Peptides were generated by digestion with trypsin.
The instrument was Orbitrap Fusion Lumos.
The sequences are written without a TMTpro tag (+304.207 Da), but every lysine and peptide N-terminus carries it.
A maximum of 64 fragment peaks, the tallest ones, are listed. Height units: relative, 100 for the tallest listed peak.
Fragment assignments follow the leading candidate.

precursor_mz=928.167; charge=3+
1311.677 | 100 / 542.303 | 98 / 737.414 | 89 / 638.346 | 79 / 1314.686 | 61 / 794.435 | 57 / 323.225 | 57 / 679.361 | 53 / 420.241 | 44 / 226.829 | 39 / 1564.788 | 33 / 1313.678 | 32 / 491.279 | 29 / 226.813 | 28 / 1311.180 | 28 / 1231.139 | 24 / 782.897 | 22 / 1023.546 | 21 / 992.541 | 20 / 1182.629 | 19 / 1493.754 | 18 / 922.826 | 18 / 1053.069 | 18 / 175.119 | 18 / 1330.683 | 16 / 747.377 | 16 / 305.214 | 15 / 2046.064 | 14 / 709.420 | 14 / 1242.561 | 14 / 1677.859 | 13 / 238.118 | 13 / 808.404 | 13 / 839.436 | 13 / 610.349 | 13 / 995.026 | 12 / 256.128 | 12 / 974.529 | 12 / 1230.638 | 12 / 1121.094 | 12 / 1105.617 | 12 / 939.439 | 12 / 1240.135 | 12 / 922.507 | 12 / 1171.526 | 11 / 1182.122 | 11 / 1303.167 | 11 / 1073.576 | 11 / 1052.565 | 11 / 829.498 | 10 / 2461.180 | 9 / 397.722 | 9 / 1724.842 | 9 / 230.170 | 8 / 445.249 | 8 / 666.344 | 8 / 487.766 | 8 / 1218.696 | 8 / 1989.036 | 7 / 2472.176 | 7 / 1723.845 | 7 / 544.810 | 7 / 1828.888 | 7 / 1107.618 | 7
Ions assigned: -
Leading candidate: no reliable match
Observed mass: 2781.479 Da